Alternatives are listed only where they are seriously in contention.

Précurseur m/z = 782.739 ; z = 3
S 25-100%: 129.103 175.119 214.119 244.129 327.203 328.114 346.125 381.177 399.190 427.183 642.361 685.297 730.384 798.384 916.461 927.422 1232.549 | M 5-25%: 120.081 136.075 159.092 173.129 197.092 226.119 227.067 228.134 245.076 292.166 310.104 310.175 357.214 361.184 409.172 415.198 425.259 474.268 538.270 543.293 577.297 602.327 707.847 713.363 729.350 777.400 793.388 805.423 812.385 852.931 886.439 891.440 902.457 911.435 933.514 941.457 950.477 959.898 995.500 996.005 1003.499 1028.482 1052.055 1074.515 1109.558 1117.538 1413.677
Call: KDLWVYKPAQNSWQQLADR
Confidence: confident, 99%
Modifications: none | Monoisotopic mass: 2345.1917 Da | Residues whose order the peaks leave open: P8-Q10, A17-D18
Peak assignments: {"immonium Y": 136.08, "immonium W": 159.09, "y1": 175.12, "b2-18": 226.12, "b2": 244.13, "b3": 357.21, "y3": 361.18, "DLW internal": 415.20, "y4": 474.27, "b4": 543.29, "y5": 602.33, "b5": 642.36, "y6-17": 713.36, "y6": 730.38, "b6": 805.42, "y14^2": 852.93, "y15^2": 902.46, "y7": 916.46, "b7": 933.51, "y16^2": 995.50, "y16^2 iso1": 996.01, "y8": 1003.50, "y18^2": 1109.56, "y9": 1117.54, "y12": 1413.68}

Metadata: This sample is of Homo sapiens origin. Proteolysis: trypsin. The spectra were recorded with HCD fragmentation.